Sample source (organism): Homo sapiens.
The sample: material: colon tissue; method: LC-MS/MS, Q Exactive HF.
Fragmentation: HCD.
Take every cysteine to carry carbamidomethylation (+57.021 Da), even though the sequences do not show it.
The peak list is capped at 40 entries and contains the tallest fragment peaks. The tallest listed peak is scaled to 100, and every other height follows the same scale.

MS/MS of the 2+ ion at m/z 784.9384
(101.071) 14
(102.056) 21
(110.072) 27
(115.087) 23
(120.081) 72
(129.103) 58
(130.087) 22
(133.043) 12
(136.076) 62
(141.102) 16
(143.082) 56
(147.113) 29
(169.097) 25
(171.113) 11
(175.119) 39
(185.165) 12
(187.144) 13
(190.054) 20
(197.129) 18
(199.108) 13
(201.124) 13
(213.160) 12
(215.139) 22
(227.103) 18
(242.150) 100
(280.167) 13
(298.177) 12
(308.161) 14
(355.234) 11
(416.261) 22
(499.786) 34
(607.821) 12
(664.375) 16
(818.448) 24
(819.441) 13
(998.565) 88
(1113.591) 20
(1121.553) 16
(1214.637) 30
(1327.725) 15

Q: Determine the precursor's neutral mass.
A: 1567.862 Da [(m/z − 1.00728) × 2].

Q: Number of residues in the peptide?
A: Length: 13 residues.

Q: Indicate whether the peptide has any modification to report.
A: Yes. The peptide carries the following: carbamylation on the N-terminus.

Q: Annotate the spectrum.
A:
101.07,imm Q
102.06,imm E
115.09,a1
143.08,b1
175.12,y1
185.17,VI-CO internal
187.14,IT-CO internal
197.13,IT-H2O internal
199.11,PE-CO internal
213.16,VI internal
215.14,IT internal
227.10,PE internal
242.15,b2
355.23,b3
416.26,y3
499.79,y8²⁺
607.82,y10²⁺
998.57,y8
1113.59,y9
1214.64,y10
1327.73,y11

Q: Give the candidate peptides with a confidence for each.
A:
  (carb)-VVITDPEKLDQIR (secure, 99%)